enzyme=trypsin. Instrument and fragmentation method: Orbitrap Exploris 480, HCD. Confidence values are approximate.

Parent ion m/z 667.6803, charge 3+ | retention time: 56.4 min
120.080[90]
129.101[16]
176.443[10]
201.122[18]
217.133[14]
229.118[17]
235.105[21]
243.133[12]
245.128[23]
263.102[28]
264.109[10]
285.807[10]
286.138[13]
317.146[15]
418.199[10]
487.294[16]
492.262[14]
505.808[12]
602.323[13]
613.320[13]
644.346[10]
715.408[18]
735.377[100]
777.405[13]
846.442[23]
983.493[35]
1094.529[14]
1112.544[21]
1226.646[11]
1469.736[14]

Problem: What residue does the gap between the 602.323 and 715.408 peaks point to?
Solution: It works out to 113.085, which fits leucine or isoleucine (L/I) (residue mass 113.084).

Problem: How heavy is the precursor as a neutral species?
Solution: The m/z less the proton mass (1.00728), all multiplied by 3, is 2000.019 Da.

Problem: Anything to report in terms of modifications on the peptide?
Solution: None.

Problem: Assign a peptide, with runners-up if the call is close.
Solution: FDIGVPFLEHMLDQIAR 0.99

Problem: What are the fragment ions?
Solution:
487.29	y4
602.32	y5 +D
715.41	y6 +L
846.44	y7 +M
983.49	y8 +H
492.26	y8²⁺
1112.54	y9 +E
613.32	y10²⁺ +L
1469.74	y12 +PF
735.38	y12²⁺
263.10	b2 +FD
1094.53	y9-H2O
235.11	a2
201.12	int DI-CO
217.13	int PF-CO
229.12	int DI
243.13	int LE
245.13	int PF
286.14	int DIG
120.08	imm(F)

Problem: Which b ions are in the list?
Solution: b2.

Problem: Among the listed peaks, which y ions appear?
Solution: y4, y5, y6, y7, y8, y9, y10 and y12.

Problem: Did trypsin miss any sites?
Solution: Count: 0.